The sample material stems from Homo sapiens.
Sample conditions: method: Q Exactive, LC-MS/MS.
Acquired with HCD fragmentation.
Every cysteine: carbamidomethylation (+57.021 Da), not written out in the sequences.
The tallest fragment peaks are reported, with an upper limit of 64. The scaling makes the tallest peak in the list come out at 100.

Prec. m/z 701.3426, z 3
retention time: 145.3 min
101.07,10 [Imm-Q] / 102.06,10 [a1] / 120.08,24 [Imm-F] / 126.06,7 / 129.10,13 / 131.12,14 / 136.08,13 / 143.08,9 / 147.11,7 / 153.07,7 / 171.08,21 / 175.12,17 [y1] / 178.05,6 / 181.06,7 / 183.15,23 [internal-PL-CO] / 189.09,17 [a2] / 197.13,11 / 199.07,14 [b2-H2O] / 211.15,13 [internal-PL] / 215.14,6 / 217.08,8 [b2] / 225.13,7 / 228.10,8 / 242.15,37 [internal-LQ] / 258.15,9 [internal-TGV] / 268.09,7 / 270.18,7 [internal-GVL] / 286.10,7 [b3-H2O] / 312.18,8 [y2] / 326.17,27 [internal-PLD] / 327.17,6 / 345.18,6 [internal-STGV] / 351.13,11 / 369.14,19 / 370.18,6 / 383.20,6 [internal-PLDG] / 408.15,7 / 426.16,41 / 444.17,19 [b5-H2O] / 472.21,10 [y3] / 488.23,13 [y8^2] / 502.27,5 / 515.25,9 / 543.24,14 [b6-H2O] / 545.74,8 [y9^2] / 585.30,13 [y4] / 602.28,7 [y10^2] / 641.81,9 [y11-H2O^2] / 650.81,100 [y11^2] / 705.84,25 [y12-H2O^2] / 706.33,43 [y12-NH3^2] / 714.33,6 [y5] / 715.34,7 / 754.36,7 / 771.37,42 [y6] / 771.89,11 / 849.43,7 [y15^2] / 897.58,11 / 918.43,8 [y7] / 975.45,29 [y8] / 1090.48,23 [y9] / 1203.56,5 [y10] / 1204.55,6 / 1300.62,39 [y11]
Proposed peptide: ESSTGVLQPLDGFGELCHR [0.99]
Theoretical neutral mass: 2100.9899 Da
Error: +7.7 ppm
Intensity explained: 70%
From protein: Alanine--glyoxylate aminotransferase (AGXT, P21549)
Measured neutral mass: 2101.006 Da
Order not fixed by the main ion series: E1-S2, S3-T4, G5-Q8